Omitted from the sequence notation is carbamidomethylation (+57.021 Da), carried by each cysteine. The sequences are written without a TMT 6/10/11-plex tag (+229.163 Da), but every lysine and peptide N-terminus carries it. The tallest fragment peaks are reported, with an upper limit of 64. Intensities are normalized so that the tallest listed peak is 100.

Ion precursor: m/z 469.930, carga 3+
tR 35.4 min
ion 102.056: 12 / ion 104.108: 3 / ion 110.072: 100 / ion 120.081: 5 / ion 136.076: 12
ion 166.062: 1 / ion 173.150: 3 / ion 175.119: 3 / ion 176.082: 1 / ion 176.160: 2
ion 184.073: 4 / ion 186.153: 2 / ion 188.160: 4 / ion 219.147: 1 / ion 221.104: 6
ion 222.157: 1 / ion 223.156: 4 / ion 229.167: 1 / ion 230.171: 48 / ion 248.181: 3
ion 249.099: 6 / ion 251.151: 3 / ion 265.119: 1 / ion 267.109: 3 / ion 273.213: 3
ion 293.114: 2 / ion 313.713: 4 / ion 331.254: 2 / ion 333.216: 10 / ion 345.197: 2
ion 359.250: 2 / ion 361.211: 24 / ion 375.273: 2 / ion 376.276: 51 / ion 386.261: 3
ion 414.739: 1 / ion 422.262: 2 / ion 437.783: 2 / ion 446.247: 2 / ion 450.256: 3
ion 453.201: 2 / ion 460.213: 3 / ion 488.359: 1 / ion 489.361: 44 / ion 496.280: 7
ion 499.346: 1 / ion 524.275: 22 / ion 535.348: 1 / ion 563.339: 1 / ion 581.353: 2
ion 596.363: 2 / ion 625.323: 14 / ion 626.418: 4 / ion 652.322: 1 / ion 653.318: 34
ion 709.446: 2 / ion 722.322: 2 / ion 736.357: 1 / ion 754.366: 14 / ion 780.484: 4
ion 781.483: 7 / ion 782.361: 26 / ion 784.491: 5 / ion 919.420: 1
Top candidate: MYEEHLK, very high, 99%
PTMs: only the fixed ones
Calculated monoisotopic mass: 1406.7634 Da
Matched intensity: 82%
Bond coverage: 6 of 6
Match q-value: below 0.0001
Fragment assignments:
ion 102.056: 12 <immonium E> / ion 104.108: 3 <unknown> / ion 110.072: 100 <immonium H> / ion 120.081: 5 <unknown> / ion 136.076: 12 <immonium Y>
ion 166.062: 1 <unknown> / ion 173.150: 3 <unknown> / ion 175.119: 3 <unknown> / ion 176.082: 1 <unknown> / ion 176.160: 2 <unknown>
ion 184.073: 4 <unknown> / ion 186.153: 2 <unknown> / ion 188.160: 4 <unknown> / ion 219.147: 1 <unknown> / ion 221.104: 6 <unknown>
ion 222.157: 1 <unknown> / ion 223.156: 4 <int. HL-CO> / ion 229.167: 1 <unknown> / ion 230.171: 48 <whole tag> / ion 248.181: 3 <unknown>
ion 249.099: 6 <int. EH-H2O> / ion 251.151: 3 <int. HL> / ion 265.119: 1 <int. YE-CO> / ion 267.109: 3 <int. EH> / ion 273.213: 3 <unknown>
ion 293.114: 2 <int. YE> / ion 313.713: 4 <y3(2+)> / ion 331.254: 2 <unknown> / ion 333.216: 10 <a1> / ion 345.197: 2 <unknown>
ion 359.250: 2 <y1-NH3> / ion 361.211: 24 <b1> / ion 375.273: 2 <unknown> / ion 376.276: 51 <y1> / ion 386.261: 3 <unknown>
ion 414.739: 1 <unknown> / ion 422.262: 2 <unknown> / ion 437.783: 2 <unknown> / ion 446.247: 2 <unknown> / ion 450.256: 3 <unknown>
ion 453.201: 2 <unknown> / ion 460.213: 3 <b5(2+)> / ion 488.359: 1 <unknown> / ion 489.361: 44 <y2> / ion 496.280: 7 <a2>
ion 499.346: 1 <unknown> / ion 524.275: 22 <b2> / ion 535.348: 1 <unknown> / ion 563.339: 1 <unknown> / ion 581.353: 2 <unknown>
ion 596.363: 2 <unknown> / ion 625.323: 14 <a3> / ion 626.418: 4 <y3> / ion 652.322: 1 <unknown> / ion 653.318: 34 <b3>
ion 709.446: 2 <unknown> / ion 722.322: 2 <unknown> / ion 736.357: 1 <unknown> / ion 754.366: 14 <a4> / ion 780.484: 4 <unknown>
ion 781.483: 7 <unknown> / ion 782.361: 26 <b4> / ion 784.491: 5 <unknown> / ion 919.420: 1 <b5>

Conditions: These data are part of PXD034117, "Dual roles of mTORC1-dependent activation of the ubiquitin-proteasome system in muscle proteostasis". Sample: Mus musculus. The sample: material: skeletal muscle. The proteins had been digested by trypsin. Measurements were performed with Q Exactive HF as the instrument.